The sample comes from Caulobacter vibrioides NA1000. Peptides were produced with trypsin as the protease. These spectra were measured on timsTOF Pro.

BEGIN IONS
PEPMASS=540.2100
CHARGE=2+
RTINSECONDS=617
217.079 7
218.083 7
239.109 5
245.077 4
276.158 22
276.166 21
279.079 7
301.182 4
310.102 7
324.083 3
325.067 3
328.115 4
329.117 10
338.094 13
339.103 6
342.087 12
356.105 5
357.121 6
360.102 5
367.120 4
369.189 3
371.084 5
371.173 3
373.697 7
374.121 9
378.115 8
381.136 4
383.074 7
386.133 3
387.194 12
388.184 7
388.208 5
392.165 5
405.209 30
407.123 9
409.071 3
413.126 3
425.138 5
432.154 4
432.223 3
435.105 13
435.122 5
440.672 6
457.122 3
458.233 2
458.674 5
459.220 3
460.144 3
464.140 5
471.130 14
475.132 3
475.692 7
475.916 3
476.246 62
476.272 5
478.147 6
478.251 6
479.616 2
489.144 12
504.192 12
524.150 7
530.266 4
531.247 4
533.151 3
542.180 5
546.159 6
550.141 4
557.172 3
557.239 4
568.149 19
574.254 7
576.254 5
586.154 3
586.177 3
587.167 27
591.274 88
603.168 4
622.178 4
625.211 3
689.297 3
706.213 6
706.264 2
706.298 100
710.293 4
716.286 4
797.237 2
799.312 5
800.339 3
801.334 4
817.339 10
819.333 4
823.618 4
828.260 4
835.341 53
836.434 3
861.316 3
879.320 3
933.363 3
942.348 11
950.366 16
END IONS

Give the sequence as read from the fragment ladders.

The 2+ precursor ion, m/z 540.2100, has neutral mass 1078.405 Da.

y ions in order from the C-terminus, measured from water plus a proton (19.018):
y2 276.166: +257.148 = a gap, perhaps E + K, or R + T
y3 405.209: +129.043 = E
y4 476.246: +71.037 = A
y5 591.274: +115.028 = D
y6 706.298: +115.024 = D
y7 835.341: +129.043 = E
y8 950.366: +115.025 = D
Delta (MH+ - last y): 129.05 = E

Take a proton (1.007) as the start and read the b series from the N-terminus:
b2 245.077: +244.070 = a gap, perhaps D + E, or M(+15.99) + P
b3 374.121: +129.044 = E
b4 489.144: +115.023 = D

What the steps support is EDEDDAE{257.148}; they leave the rest open.

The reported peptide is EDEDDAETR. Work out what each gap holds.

257.148 Da is TR, whose residues add up to 257.149.
Calculated mass 1078.405 Da; observed 1078.405 Da.

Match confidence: 0.99
Fragment annotation: 217.079 -> a2; 245.077 -> b2; 276.166 -> y2; 356.105 -> b3-18; 360.102 -> internal-DED; 374.121 -> b3; 387.194 -> y3-18; 388.184 -> y3-17; 405.209 -> y3; 458.233 -> y4-18; 459.220 -> y4-17; 471.130 -> b4-18; 475.132 -> internal-DEDD; 475.692 -> y8^2; 476.246 -> y4; 489.144 -> b4; 574.254 -> y5-17; 586.154 -> b5-18; 591.274 -> y5; 706.298 -> y6; 817.339 -> y7-18; 835.341 -> y7; 950.366 -> y8